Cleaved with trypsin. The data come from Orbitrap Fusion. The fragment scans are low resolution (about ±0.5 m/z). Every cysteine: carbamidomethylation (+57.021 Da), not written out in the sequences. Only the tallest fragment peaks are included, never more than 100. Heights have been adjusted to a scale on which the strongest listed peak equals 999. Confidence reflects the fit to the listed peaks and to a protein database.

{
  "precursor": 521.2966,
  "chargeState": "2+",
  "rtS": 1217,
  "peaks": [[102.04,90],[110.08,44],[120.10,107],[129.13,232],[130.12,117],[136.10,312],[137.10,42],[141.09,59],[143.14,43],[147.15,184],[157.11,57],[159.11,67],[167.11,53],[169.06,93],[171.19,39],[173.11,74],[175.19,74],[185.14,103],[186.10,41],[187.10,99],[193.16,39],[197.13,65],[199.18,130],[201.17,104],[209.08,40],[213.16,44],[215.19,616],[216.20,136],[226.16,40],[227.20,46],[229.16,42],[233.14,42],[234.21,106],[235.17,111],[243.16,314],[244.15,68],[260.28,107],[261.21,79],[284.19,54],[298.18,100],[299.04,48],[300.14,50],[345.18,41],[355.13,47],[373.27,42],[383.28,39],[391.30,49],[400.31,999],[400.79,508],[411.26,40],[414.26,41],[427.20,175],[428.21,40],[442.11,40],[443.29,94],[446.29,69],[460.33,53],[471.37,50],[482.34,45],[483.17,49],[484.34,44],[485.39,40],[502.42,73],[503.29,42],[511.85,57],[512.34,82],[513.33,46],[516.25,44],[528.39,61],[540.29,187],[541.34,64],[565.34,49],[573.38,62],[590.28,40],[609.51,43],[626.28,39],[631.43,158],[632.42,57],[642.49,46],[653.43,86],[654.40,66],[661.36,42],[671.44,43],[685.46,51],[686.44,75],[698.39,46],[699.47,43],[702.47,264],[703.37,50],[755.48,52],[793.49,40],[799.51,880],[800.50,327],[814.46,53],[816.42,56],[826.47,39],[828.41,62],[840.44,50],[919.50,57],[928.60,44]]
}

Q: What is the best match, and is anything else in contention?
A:
  LEPAEEIIK (prob. 99%)

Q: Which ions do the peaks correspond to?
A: y1 = 147.15, y2 = 260.28, y3 = 373.27, y4 = 502.42, y5 = 631.43, y6 = 702.47, y7 = 799.51, y7++ = 400.31, y8 = 928.60, b2 = 243.16, b4 = 411.26, b5 = 540.29, y1-H2O = 129.13, y6-NH3 = 685.46, a2 = 215.19, b5 iso1 = 541.34, y5 iso1 = 632.42, y6 iso1 = 703.37, y7 iso1 = 800.50

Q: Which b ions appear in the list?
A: b2, b4 and b5.

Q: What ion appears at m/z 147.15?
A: m/z 147.15 is y1: the last residue (K), charge 1+.

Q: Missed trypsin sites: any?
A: Zero missed sites.

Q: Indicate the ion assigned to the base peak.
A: At m/z 400.31: y7++, corresponding to the last 7 residues (PAEEIIK), charge 2+.